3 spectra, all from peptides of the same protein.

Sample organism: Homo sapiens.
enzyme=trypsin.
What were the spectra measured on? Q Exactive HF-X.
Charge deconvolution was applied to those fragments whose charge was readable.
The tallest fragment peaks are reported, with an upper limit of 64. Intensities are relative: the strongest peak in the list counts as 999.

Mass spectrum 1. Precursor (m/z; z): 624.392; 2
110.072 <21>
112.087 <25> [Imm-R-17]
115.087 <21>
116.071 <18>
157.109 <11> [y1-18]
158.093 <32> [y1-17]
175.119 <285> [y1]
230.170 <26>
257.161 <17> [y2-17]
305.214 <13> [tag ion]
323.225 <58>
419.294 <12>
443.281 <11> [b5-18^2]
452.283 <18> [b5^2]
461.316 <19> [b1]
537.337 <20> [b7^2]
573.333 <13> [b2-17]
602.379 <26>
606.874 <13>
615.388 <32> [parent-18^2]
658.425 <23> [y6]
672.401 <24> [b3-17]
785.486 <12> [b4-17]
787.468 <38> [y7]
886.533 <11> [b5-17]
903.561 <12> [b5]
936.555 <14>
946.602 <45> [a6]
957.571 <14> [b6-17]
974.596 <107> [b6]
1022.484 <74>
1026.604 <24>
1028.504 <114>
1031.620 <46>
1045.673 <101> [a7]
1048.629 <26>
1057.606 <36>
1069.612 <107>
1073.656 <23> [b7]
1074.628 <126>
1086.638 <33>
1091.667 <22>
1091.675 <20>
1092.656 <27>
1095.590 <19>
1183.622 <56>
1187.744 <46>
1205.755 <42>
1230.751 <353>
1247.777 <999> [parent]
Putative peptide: (+304.21)-REVITAVR [near certain]

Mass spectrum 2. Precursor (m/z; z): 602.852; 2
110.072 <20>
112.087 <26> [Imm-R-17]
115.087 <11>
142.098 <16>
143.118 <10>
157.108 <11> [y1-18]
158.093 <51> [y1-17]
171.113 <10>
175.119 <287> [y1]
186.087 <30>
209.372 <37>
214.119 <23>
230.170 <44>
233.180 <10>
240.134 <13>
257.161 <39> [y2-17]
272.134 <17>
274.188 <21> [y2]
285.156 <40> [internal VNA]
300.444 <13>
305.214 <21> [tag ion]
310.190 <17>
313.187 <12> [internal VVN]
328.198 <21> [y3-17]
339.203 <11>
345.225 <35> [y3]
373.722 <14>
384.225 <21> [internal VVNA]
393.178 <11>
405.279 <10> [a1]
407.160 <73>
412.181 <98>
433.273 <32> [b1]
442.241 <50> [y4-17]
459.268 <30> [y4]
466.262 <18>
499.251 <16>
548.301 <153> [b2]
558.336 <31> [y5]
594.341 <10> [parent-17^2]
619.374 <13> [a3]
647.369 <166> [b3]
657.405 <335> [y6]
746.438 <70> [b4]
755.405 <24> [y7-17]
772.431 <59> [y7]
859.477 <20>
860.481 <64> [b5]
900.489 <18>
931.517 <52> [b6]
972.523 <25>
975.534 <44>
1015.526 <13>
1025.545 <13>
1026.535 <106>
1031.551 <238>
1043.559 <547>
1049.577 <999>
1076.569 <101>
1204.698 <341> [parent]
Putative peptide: (+304.21)-QDVVNAVR [near certain]

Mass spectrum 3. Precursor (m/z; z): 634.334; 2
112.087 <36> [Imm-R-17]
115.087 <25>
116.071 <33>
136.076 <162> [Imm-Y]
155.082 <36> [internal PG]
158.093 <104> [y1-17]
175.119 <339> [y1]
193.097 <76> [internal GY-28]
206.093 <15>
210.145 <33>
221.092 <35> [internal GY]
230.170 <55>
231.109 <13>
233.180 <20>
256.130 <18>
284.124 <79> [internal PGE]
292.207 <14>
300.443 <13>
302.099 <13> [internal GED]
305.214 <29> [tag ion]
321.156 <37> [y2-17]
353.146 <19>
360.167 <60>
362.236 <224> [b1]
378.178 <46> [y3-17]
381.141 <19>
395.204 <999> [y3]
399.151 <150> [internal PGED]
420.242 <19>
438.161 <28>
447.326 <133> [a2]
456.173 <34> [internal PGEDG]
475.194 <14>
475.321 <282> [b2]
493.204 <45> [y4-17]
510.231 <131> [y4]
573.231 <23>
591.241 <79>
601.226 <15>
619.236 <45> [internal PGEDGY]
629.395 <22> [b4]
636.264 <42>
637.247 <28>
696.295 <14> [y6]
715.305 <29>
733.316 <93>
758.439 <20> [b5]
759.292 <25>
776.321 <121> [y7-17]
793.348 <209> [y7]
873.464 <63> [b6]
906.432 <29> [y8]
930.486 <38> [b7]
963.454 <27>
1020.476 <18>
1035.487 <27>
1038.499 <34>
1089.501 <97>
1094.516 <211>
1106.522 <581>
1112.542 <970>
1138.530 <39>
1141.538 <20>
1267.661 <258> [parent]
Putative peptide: (+304.21)-GIPGEDGYR [near certain]

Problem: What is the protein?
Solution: Collagen alpha-3(VI) chain (COL6A3, P12111).